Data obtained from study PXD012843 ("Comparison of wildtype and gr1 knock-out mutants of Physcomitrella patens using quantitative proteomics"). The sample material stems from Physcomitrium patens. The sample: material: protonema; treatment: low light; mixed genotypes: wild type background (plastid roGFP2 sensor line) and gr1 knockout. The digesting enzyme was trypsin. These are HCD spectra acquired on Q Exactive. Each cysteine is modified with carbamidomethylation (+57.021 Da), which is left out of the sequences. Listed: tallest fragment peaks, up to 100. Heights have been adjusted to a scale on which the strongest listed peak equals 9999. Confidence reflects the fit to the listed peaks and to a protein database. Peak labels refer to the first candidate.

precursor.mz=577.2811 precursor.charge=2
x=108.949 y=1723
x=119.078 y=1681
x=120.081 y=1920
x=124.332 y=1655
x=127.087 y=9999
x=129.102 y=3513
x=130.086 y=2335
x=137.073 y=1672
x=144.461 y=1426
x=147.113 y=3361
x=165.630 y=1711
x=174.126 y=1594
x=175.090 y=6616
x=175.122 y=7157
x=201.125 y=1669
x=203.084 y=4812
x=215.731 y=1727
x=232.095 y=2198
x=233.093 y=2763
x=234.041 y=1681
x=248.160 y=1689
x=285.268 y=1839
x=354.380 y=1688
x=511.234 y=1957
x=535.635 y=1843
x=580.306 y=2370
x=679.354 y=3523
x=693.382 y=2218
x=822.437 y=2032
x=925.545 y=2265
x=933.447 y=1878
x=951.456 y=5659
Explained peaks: 147.113 [y_1 +K], 248.160 [y_2 +T], 580.306 [y_5 +FGQ], 693.382 [y_6 +I], 822.437 [y_7 +E], 203.084 [b_2 +AM], 129.102 [y_1-H2O], 130.086 [y_1-NH3], 175.090 [a_2], 120.081 [imm F]
Peptide: AMEEIFGQTK (prob. 99%)
Mass error: -0.7 ppm
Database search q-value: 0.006
Precursor neutral mass: 1152.548 Da